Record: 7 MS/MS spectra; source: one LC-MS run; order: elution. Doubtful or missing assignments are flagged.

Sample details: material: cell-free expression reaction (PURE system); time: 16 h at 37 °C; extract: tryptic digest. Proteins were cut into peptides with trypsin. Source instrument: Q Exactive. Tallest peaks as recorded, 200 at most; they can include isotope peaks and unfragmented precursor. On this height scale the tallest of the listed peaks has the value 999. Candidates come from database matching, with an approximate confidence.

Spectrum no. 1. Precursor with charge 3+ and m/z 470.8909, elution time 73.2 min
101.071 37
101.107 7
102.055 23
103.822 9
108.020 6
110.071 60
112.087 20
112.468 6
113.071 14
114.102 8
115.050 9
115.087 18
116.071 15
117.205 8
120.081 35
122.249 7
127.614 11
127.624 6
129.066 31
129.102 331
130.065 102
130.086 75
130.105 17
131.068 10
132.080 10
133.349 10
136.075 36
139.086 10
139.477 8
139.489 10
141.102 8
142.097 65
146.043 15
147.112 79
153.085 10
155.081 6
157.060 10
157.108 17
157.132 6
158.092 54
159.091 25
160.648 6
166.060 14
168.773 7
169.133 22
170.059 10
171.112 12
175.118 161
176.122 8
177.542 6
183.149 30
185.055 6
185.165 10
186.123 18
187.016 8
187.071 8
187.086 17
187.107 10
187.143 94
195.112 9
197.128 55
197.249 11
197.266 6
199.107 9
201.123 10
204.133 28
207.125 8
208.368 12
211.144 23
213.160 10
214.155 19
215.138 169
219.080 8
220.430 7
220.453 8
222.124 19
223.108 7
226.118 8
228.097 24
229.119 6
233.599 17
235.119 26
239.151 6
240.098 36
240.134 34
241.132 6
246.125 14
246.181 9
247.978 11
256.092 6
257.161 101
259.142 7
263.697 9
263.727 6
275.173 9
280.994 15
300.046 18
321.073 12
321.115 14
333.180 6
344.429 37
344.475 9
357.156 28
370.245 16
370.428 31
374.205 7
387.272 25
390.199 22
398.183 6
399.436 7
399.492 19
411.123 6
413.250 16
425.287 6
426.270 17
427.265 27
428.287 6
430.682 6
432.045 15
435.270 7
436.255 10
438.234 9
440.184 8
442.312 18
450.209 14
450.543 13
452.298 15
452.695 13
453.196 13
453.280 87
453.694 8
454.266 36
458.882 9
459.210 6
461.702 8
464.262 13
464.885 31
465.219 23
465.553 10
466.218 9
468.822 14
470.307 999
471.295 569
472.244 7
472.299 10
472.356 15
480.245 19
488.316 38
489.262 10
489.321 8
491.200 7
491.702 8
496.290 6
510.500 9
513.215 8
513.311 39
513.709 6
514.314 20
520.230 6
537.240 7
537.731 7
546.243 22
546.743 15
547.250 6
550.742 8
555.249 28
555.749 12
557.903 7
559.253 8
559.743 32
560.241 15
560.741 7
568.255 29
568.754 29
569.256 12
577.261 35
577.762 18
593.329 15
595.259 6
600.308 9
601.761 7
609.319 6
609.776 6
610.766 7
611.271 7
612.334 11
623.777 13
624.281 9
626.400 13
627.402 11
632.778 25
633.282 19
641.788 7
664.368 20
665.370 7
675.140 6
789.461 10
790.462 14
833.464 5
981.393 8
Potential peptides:
* EKPTWLEVDAGK, carrying a calcium ion in place of two protons (+37.947 Da) at an undetermined site (prob. 0.90)
Protein match: Small ribosomal subunit protein uS4 (rpsD, P0A7W0)
Explained peaks: y1-H2O+ (129.102), y3-H2O+ (257.161), y1+ (147.112), y1-NH3+ (130.086), y10++ (577.261), b2-H2O+ (240.134), b9-H2O++ (559.743), prec-H2O+++ (464.885), b9++ (568.754), y10-H2O++ (568.255), y2+ (204.133), immonium W (159.091), b11++ (632.778), a1+ (102.055), prec-H2O+++ isotope (465.219), y4+ (390.199), b11++ isotope (633.282), y10++ isotope (577.762), y2-H2O+ (186.123), y4-NH3++ (187.086), y1-H2O+ isotope (130.105), b9-H2O++ isotope (560.241), b7-H2O++ (452.695), b11-H2O++ (623.777), b7-H2O++ isotope (453.196), b9++ isotope (569.256), prec-H2O+++ 2nd isotope (465.553), y5+ (489.262), y2-NH3+ (187.107), b4-H2O+ (438.234), y3+ (275.173), b11-H2O++ isotope (624.281), b7++ (461.702), b7-H2O++ 2nd isotope (453.694), immonium K (101.107), b9-H2O++ 2nd isotope (560.741), b10-H2O++ (595.259)

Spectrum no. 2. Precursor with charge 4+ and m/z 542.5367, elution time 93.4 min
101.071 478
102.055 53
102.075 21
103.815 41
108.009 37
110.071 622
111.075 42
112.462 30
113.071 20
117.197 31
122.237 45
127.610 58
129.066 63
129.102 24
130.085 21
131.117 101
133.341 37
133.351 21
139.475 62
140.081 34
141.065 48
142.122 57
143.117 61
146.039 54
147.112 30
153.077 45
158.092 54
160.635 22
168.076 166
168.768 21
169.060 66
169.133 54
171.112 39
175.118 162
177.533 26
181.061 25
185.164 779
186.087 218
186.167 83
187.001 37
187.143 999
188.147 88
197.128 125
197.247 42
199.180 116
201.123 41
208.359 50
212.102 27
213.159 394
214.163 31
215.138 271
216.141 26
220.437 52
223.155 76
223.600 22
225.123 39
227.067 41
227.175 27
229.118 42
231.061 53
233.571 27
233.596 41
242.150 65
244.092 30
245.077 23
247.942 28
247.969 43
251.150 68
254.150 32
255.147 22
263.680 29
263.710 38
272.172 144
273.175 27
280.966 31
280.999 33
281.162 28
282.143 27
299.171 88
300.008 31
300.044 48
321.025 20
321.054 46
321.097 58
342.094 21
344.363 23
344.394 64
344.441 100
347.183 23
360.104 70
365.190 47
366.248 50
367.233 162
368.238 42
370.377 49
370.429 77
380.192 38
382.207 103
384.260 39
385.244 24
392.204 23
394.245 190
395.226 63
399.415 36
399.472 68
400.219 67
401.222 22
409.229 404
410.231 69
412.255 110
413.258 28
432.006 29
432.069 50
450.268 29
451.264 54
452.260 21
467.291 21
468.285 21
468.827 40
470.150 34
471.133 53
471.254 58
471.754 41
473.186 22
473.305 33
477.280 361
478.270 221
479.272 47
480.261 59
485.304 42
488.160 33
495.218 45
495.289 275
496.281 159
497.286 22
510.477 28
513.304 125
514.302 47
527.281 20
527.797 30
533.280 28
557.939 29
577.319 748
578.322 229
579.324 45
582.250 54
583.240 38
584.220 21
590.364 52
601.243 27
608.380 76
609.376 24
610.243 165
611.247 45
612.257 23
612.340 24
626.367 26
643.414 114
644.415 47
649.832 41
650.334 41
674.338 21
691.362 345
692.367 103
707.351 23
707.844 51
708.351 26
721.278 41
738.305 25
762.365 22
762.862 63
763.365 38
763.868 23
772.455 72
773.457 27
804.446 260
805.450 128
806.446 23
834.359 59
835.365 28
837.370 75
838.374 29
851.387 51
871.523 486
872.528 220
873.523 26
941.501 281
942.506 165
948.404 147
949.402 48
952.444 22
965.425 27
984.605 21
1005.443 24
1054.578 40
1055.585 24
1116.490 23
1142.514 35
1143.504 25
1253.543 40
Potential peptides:
* QGLITLQDDELHINPVHS[-18.0106]R (prob. 0.85)
* other (prob. 0.15)
Calculated mass: 2166.1182 Da; Precursor error: -0.2 ppm; Protein match: Glycerol-3-phosphate acyltransferase (plsB, P58130)
Explained peaks: y5+ (577.319), immonium H (110.071), a1+ (101.071), y6+ (691.362), y8+ (941.501), b5-H2O+ (495.289), y7+ (804.446), y5+ isotope (578.322), b2+ (186.087), b4-H2O+ (394.245), b2-H2O+ (168.076), y8+ isotope (942.506), y1+ (175.118), b5-NH3+ (496.281), y7+ isotope (805.450), b5+ (513.304), b4+ (412.255), y6+ isotope (692.367), b3+ (299.171), b6-H2O+ (608.380), DDE internal (360.104), b2-NH3+ (169.060), y13-NH3++ (762.862), b4-NH3+ (395.226), y4+ (480.261), y8++ (471.254), a2+ (158.092), immonium E (102.055), HIN internal (365.190), y5+ 2nd isotope (579.324), DELH internal (495.218), a5+ (485.304), immonium H isotope (111.075), y11++ (649.832), y11++ isotope (650.334), y8++ isotope (471.754), y9+ (1054.578), a4+ (384.260), ELH internal (380.192), y13-NH3++ isotope (763.365), QDDE internal (488.160), y9++ (527.797), b4+ isotope (413.258), b3-H2O+ (281.162), b3-NH3+ (282.143), y9+ isotope (1055.585), GLIT internal (385.244), y7+ 2nd isotope (806.446), y13-NH3++ 2nd isotope (763.868), y12++ (707.351), y13-H2O++ (762.365), DDEL internal (473.186), b5-NH3+ isotope (497.286), y6-NH3+ (674.338), DDE-H2O internal (342.094), a1+ isotope (102.075)

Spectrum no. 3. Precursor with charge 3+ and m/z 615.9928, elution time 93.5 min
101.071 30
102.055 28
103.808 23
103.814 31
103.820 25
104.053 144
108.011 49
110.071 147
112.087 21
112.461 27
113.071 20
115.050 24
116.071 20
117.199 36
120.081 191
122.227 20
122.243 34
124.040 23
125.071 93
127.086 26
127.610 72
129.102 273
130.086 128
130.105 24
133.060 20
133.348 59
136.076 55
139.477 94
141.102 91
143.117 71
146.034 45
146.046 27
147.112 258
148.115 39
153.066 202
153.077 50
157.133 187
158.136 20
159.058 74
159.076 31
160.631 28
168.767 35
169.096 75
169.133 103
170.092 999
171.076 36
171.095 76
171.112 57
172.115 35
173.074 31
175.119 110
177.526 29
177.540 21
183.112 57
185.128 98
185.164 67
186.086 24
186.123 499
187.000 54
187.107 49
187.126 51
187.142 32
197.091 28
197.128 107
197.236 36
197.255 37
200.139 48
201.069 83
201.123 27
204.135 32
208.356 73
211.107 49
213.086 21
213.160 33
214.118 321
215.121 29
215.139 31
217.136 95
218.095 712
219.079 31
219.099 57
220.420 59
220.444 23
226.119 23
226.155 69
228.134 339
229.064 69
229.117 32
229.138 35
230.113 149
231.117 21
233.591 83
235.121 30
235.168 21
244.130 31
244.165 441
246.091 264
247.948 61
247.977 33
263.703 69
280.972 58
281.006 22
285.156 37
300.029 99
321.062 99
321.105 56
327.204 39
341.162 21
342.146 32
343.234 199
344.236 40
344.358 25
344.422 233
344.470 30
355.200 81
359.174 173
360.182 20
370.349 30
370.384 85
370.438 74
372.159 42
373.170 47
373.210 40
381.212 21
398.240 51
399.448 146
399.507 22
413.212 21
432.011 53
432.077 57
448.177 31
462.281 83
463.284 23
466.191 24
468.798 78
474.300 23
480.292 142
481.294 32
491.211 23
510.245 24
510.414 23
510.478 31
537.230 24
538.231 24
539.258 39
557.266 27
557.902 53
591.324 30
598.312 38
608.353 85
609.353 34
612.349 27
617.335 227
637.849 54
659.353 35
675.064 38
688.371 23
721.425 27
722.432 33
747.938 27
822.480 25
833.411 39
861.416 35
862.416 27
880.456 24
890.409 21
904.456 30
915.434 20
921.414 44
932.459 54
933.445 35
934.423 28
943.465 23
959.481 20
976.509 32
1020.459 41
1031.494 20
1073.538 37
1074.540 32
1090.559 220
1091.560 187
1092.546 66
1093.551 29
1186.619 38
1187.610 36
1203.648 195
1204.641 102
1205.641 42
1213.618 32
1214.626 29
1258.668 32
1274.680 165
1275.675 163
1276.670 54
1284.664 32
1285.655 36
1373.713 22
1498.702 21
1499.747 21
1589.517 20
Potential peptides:
* NMINVALNN[-17.0265]GTLQHPVK (prob. 0.40)
* NMINVALN[-17.0265]NGTLQHPVK (prob. 0.30)
* other (prob. 0.30)
These differ only in where the modification sits.
Explained peaks (best match): a2+ (218.095), y1-H2O+ (129.102), b2+ (246.091), y1+ (147.112), y10+ (1090.559), y3+ (343.234), y11+ (1203.648), y10+ isotope (1091.560), b3+ (359.174), y12+ (1274.680), y12+ isotope (1275.675), immonium H (110.071), immonium M (104.053), y4+ (480.292), y1-NH3+ (130.086), y11+ isotope (1204.641), y5+ (608.353), y4-H2O+ (462.281), b2-NH3+ (229.064), a2+ isotope (219.099), y12+ 2nd isotope (1276.670), y12++ (637.849), INVA internal (398.240), y11+ 2nd isotope (1205.641), y3+ isotope (344.236), INV internal (327.204), y1+ isotope (148.115), y11-NH3+ (1186.619), y10-NH3+ (1073.538), NVA internal (285.156), y5+ isotope (609.353), y9+ (976.509), y10-NH3+ isotope (1074.540), b3-NH3+ (342.146), y4+ isotope (481.294), y5-NH3+ (591.324), immonium Q (101.071), y6+ (721.425), y7+ (822.480), y1-H2O+ isotope (130.105), y4-H2O+ isotope (463.284), b3-H2O+ (341.162), y9-NH3+ (959.481)

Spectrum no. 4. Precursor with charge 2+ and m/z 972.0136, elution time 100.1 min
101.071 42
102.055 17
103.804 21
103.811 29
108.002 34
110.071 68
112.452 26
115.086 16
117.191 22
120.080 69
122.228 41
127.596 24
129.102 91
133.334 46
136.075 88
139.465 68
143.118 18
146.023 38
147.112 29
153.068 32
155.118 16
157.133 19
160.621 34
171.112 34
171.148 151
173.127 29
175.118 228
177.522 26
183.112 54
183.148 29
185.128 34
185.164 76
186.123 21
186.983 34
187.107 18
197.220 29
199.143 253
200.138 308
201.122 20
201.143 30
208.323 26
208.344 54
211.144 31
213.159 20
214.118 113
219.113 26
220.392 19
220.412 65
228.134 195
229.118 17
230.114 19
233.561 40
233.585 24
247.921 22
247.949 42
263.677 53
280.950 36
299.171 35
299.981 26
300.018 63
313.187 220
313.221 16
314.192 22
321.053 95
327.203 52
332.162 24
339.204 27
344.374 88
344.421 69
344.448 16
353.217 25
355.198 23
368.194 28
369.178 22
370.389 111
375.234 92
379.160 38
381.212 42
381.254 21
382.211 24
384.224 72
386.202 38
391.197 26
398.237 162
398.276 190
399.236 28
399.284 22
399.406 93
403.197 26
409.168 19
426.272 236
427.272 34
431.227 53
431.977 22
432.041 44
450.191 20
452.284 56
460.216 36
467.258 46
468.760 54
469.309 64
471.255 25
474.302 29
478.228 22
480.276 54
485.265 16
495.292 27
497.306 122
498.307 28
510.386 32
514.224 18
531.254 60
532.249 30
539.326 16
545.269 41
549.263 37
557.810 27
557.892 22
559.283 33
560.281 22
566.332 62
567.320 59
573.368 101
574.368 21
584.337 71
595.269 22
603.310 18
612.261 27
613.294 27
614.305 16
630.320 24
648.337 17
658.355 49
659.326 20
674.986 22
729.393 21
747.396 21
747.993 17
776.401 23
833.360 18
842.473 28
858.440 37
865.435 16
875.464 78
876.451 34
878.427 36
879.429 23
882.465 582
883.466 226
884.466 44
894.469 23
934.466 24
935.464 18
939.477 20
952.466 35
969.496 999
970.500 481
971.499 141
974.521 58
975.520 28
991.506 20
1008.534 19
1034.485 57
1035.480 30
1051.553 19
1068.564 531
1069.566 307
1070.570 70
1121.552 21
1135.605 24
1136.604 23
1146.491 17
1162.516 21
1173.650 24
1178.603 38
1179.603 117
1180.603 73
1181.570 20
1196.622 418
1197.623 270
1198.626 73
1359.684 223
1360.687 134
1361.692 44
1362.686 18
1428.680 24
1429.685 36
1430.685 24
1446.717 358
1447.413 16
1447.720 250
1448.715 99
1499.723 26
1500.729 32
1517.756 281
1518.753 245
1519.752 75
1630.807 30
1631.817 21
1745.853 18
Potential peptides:
* VVNIASYQVSPN[-17.0265]DVVSIR (prob. 0.70)
* other (prob. 0.30)
Explained peaks: y9+ (969.496), y8+ (882.465), y10+ (1068.564), y9+ isotope (970.500), y11+ (1196.622), y13+ (1446.717), NI-CO internal (200.138), y10+ isotope (1069.566), y14+ (1517.756), y11+ isotope (1197.623), b2+ (199.143), y13+ isotope (1447.720), y14+ isotope (1518.753), b4+ (426.272), y1+ (175.118), y8+ isotope (883.466), y12+ (1359.684), b3+ (313.187), NI internal (228.134), a4+ (398.276), VNIA internal (398.237), a2+ (171.148), y9+ 2nd isotope (971.499), y12+ isotope (1360.687), b5+ (497.306), y11-NH3+ (1179.603), VN internal (214.118), y5+ (573.368), y13+ 2nd isotope (1448.715), y3+ (375.234), immonium Y (136.075), b8+ (875.464), y14+ 2nd isotope (1519.752), y11-NH3+ isotope (1180.603), y11+ 2nd isotope (1198.626), b6+ (584.337), y10+ 2nd isotope (1070.570), a5+ (469.309), b6-H2O+ (566.332), b9+ (974.521), SI-H2O internal (183.112), b5-NH3+ (480.276), VNI internal (327.203), y12+ 2nd isotope (1361.692), y8+ 2nd isotope (884.466), immonium Q (101.071), SYQ internal (379.160), y11-H2O+ (1178.603), NIAS internal (386.202), b8-NH3+ (858.440), y13-NH3+ (1429.685), y9-NH3+ (952.466), NIA internal (299.171), IA internal (185.128), b4+ isotope (427.272), y14-NH3+ (1500.729), NI-CO internal isotope (201.143), y4+ (474.302), SI-CO internal (173.127), b5+ isotope (498.307), b9+ isotope (975.520), YQV internal (391.197), y13-NH3+ isotope (1430.685), SYQV internal (478.228), PN[-17.0265]DVVS internal (595.269), b3+ isotope (314.192), y5+ isotope (574.368), b7+ (747.396), b7-H2O+ (729.393), VN-CO internal (186.123), SI internal (201.122), IA-CO internal (157.133), PN[-17.0265]DV internal (409.168), VS internal (187.107), y12+ 3rd isotope (1362.686), y8-NH3+ (865.435)

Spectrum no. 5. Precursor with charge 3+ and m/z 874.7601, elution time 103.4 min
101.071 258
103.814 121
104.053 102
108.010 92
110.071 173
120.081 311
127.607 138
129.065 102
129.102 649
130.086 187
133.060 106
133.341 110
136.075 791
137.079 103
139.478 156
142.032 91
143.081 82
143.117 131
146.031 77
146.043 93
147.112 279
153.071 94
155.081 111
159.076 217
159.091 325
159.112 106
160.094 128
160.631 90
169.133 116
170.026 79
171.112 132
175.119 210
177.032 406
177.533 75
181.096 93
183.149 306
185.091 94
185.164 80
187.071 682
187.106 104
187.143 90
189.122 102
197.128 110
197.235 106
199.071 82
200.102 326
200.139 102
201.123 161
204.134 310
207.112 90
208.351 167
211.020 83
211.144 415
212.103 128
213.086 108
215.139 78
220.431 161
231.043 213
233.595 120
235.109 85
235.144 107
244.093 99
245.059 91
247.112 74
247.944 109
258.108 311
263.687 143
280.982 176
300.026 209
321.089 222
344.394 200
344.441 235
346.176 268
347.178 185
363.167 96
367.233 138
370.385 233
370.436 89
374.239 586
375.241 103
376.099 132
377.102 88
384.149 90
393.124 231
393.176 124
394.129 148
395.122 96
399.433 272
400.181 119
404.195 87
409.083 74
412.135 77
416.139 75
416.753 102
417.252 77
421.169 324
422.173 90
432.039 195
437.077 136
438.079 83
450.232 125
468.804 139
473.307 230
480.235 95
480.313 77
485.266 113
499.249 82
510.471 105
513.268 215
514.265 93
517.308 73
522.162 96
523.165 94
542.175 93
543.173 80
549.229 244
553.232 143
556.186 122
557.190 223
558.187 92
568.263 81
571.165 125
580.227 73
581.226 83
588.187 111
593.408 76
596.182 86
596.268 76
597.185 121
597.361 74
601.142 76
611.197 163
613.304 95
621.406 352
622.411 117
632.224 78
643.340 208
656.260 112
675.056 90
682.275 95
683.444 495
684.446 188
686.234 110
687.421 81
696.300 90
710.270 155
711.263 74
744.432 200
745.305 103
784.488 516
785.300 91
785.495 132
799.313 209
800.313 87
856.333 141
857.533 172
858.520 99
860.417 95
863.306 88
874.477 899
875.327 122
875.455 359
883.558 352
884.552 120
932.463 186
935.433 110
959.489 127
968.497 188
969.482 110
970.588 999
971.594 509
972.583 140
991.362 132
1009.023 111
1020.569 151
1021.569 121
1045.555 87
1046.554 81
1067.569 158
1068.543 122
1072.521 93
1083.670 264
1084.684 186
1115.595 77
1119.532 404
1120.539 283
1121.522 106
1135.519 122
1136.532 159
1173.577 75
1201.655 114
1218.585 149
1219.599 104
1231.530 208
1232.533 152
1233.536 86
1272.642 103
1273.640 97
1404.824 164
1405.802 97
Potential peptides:
* DAAYQFQGDADNDQLSVTPLVGLGK (prob. 0.75)
* other (prob. 0.25)
Explained peaks: y10+ (970.588), immonium Y (136.075), b2+ (187.071), y1-H2O+ (129.102), y4+ (374.239), y8+ (784.488), y10+ isotope (971.594), y7+ (683.444), y9+ (883.558), b4+ (421.169), immonium F (120.081), b3+ (258.108), y2+ (204.134), y1+ (147.112), y11+ (1083.670), immonium Q (101.071), b5+ (549.229), y5+ (473.307), a2+ (159.076), y7+ isotope (684.446), y1-NH3+ (130.086), PLVG internal (367.233), y8+ isotope (785.495), a4+ (393.176), y3++ (159.112), y2-NH3+ (187.106), y4+ isotope (375.241), immonium Y isotope (137.079), GDA internal (244.093), AYQ internal (363.167), b6+ (696.300), b4+ isotope (422.173), PLVGL internal (480.313), DADN internal (416.139), y12-H2O++ (597.361)

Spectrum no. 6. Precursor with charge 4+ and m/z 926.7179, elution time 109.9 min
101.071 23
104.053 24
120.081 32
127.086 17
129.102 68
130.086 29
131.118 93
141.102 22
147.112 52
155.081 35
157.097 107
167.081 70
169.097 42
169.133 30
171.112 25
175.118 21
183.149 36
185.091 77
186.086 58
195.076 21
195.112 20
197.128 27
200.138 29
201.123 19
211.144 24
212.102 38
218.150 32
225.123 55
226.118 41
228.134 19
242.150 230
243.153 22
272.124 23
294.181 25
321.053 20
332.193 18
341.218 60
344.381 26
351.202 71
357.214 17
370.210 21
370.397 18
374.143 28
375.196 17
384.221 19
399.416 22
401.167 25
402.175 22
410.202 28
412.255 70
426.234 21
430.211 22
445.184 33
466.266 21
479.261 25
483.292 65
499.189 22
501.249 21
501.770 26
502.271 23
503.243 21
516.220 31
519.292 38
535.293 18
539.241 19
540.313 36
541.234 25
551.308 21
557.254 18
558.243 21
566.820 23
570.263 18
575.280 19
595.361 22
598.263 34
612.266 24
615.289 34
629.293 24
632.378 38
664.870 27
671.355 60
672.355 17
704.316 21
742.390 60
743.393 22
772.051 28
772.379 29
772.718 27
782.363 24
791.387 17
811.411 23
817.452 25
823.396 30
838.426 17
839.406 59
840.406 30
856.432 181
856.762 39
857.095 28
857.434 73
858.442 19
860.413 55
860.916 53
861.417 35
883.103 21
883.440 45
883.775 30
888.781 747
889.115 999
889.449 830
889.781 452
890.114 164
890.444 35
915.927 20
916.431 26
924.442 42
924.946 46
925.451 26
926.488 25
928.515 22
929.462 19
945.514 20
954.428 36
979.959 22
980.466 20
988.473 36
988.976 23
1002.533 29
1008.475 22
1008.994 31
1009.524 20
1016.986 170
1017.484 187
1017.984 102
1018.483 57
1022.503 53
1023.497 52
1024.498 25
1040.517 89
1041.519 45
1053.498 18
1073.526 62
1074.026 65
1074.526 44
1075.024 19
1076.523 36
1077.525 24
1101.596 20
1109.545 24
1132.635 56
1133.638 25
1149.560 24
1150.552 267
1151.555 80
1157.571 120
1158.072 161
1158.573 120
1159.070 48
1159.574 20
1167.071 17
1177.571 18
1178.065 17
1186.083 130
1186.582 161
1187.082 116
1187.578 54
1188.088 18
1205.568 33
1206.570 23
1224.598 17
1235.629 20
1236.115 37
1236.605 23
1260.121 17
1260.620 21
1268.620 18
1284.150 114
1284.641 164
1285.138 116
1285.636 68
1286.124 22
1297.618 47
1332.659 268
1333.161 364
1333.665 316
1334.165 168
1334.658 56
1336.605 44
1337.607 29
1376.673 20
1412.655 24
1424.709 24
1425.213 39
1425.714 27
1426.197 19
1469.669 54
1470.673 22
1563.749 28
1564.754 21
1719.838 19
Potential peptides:
* EVM[+15.9949]EALVRHLWLEVKGVDLGDFPVMTFAEAER at M+1 (prob. 0.40)
* EVMEALVRHLW[+15.9949]LEVKGVDLGDFPVMTFAEAER at M+1 (prob. 0.15)
* other (prob. 0.45)
These differ only in where the modification sits.
Explained peaks (best match): y10+ (1150.552), y10+ isotope (1151.555), y13+ (1469.669), y11+ (1297.618), y8+ (954.428), immonium F (120.081), y7+ (823.396), y12+ (1412.655), immonium M (104.053), y13+ isotope (1470.673), y1+ (175.118), y5-NH3+ (558.243), a2+ (201.123), y5+ (575.280), y9+ (1053.498), y3+ (375.196)

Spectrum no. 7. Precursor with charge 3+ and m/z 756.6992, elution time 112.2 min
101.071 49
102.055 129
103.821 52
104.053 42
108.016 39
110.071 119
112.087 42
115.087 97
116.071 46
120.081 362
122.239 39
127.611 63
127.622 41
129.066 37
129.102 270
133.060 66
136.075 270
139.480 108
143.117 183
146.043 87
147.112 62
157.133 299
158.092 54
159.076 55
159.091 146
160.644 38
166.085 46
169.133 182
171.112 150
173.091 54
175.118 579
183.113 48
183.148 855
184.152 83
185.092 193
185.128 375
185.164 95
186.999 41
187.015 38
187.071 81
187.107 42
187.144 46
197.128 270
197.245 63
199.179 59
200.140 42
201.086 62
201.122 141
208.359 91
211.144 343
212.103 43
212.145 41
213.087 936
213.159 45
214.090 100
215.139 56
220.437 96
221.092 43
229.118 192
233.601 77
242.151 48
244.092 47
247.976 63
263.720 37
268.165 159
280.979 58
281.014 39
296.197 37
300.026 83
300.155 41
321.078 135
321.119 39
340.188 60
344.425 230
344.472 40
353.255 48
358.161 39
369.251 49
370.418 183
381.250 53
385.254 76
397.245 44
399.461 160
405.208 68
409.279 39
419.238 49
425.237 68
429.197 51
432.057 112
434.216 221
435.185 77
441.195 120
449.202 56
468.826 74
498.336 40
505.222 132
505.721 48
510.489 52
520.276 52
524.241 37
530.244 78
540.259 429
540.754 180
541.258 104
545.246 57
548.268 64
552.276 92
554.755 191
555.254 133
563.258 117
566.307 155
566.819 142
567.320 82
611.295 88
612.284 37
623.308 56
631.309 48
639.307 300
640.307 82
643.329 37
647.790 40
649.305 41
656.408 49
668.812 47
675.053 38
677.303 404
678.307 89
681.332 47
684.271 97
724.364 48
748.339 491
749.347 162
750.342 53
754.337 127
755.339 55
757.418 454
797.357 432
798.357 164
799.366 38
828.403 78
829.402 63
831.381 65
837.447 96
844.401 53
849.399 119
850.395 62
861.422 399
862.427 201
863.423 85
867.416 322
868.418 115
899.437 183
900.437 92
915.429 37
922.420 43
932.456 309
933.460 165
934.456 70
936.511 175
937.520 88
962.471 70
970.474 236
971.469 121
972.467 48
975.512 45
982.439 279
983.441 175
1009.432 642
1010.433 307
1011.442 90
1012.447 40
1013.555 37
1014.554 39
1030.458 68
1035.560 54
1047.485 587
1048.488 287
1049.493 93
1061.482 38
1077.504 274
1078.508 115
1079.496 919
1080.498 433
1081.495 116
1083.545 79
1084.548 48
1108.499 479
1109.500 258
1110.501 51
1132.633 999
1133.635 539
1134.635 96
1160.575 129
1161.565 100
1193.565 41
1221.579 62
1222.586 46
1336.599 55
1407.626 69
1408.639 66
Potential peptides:
* WDRD[-18.0106]ELPDVIDALANEMQR (prob. 0.45)
* WD[-18.0106]RDELPDVIDALANEMQR (prob. 0.35)
* WDRDE[-18.0106]LPDVIDALANEMQR (prob. 0.05)
These differ only in where the modification sits.
Protein match: Glycerol-3-phosphate acyltransferase (plsB, P58130)
Explained peaks (best match): b8+ (1009.432), y9+ (1047.485), y1+ (175.118), y6+ (748.339), b9+ (1108.499), b6+ (797.357), y5+ (677.303), y7+ (861.422), y8+ (932.456), b8+ isotope (1010.433), y9+ isotope (1048.488), b9+ isotope (1109.500), y3+ (434.216), y7+ isotope (862.427), b9++ (554.755), y8+ isotope (933.460), b6+ isotope (798.357), y6+ isotope (749.347), immonium W (159.091), b9++ isotope (555.254), b8++ (505.222), y10+ (1160.575), immonium E (102.055), y4+ (563.258), b5+ (684.271), y9+ 2nd isotope (1049.493), b8+ 2nd isotope (1011.442), y5+ isotope (678.307), b10++ (611.295), y7+ 2nd isotope (863.423), y8+ 2nd isotope (934.456), LPDV internal (425.237), y9-NH3+ (1030.458), b10+ (1221.579), ELP internal (340.188), y4-H2O+ (545.246), b11+ (1336.599), y1-NH3+ (158.092), y7-NH3+ (844.401), b9+ 2nd isotope (1110.501), immonium Q (101.071), b8++ isotope (505.721), b11++ (668.812), b10+ isotope (1222.586), immonium R-NH3 (112.087), immonium M (104.053), IDA internal (300.155), b8+ 3rd isotope (1012.447), b6+ 2nd isotope (799.366), y8-NH3+ (915.429), y9++ (524.241)